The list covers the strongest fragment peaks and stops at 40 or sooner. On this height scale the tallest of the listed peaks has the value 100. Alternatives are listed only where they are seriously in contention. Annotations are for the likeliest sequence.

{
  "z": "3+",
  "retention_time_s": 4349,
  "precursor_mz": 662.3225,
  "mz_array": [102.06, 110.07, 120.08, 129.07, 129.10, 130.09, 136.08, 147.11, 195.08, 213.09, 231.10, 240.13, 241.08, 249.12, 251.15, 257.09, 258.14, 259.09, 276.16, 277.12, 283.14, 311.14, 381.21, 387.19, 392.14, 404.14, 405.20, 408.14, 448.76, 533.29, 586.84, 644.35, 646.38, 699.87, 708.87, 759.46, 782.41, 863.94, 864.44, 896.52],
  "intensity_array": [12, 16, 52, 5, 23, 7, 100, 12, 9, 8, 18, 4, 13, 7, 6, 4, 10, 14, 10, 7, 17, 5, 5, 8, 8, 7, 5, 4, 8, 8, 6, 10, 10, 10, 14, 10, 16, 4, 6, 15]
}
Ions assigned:
y1 +K	147.11
y2 +E	276.16
y3 +E	405.20
y4 +K	533.29
y5 +L	646.38
y6 +L	759.46
y7 +H	896.52
y7 2+	448.76
y9 2+ +YL	586.84
y10 2+ +D	644.35
y11 2+ +E	708.87
y12 2+ +F	782.41
y13 2+ +Y	863.94
b2 +EE	259.09
y1-H2O	129.10
y1-NH3	130.09
y2-H2O	258.14
y3-H2O	387.19
y11-H2O 2+	699.87
b2-H2O	241.08
b3-H2O	404.14
a1	102.06
a2	231.10
internal FE-CO	249.12
internal LH	251.15
internal FE	277.12
internal YF-CO	283.14
internal YF	311.14
internal FED	392.14
internal EDY	408.14
imm H	110.07
imm F	120.08
imm Y	136.08
y13 2+ 13C	864.44
Proposed sequence: EEYFEDYLHLLKEEK (99%)
Monoisotopic mass: 1983.9466 Da
Source protein: Factor interacting with poly(A) polymerase 1 (Fip1, Q9VN31)
Protein positions: 573-587
Protein's organism: Drosophila melanogaster
Order taken from the database: Y7-L8

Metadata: The origin of the sample is Drosophila melanogaster. enzyme=trypsin. Data were collected with HCD fragmentation on Q Exactive.